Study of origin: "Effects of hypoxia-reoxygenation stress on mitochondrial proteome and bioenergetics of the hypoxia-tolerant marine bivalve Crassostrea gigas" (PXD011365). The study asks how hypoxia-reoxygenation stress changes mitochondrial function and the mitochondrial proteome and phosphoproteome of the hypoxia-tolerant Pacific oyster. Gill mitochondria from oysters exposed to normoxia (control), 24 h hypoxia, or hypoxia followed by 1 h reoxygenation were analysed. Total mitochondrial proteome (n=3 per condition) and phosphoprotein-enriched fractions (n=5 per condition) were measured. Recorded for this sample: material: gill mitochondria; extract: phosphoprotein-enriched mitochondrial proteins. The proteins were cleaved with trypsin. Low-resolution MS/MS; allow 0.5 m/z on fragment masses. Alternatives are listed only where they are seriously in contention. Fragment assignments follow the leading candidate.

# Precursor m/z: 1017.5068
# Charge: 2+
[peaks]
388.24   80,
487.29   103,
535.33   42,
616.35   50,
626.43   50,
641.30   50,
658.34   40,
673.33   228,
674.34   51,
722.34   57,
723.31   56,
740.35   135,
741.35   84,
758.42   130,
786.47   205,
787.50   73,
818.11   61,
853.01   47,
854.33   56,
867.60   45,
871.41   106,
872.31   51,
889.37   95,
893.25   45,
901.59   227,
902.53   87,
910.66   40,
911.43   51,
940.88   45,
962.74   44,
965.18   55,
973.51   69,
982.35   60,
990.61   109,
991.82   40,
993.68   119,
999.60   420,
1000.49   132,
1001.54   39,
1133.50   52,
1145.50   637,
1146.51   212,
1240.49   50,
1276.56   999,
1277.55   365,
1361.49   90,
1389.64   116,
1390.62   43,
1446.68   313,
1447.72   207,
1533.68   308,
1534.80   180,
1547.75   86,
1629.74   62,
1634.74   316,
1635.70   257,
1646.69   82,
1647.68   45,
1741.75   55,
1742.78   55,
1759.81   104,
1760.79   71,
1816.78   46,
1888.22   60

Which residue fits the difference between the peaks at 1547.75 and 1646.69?
Gap: 98.94 | Match: valine (V) | Residue mass: 99.07

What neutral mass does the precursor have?
Multiplying (m/z − 1.00728) by 2 gives a neutral mass of 2032.999 Da.

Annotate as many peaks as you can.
{"y4": 388.24, "y5": 487.29, "y6": 616.35, "y7": 673.33, "y7 13C": 674.34, "b8-18": 740.35, "b8": 758.42, "y8": 786.47, "y8 13C": 787.50, "y17^2": 867.60, "b9-18": 871.41, "b9": 889.37, "y9": 901.59, "y9 13C": 902.53, "y18^2": 911.43, "b11": 1133.50, "y11": 1145.50, "y11 13C": 1146.51, "y12": 1276.56, "y12 13C": 1277.55, "b13": 1361.49, "y13": 1389.64, "y14": 1446.68, "y14 13C": 1447.72, "y15": 1533.68, "y15 13C": 1534.80, "b15": 1547.75, "b16-17": 1629.74, "y16": 1634.74, "y16 13C": 1635.70, "b16": 1646.69, "b16 13C": 1647.68, "b17-18": 1741.75, "b17": 1759.81, "b17 13C": 1760.79, "b18": 1816.78}

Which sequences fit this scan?
VNSVTSGLMEDDLGEVLGAK [very high, 99%]

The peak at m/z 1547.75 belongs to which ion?
It is b15 at m/z 1547.75: the first 15 residues (VNSVTSGLMEDDLGE), charge 1+.